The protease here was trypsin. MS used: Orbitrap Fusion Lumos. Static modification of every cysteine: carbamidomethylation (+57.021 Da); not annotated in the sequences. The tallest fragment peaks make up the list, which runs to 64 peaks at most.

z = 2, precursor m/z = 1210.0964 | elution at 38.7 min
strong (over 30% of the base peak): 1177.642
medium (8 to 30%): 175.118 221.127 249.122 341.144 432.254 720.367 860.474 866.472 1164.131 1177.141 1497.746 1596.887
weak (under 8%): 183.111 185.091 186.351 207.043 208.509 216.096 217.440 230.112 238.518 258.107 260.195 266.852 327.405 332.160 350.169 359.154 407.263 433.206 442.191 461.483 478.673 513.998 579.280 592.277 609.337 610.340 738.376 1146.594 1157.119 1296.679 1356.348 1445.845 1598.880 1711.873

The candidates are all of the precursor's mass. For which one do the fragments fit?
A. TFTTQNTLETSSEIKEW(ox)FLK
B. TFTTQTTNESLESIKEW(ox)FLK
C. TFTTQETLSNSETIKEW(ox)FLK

C, peptide TFTTQETLSNSETIKEW(ox)FLK. b and y ions matched in the spectrum: 8 for A, 8 for B and 11 for C.

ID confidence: fairly high
Fragment matches: 221.13 = a2 | 249.12 = b2 | 260.20 = y2 | 332.16 = b3-H2O | 341.14 = internal TQE-H2O | 350.17 = b3 | 359.15 = internal TQE | 407.26 = y3 | 433.21 = b4-H2O | 579.28 = b5 | 592.28 = internal EW(ox)FL | 609.34 = y4 | 720.37 = y5-H2O | 738.38 = y5 | 866.47 = y6 | 1296.68 = y10 | 1497.75 = y12 | 1711.87 = y14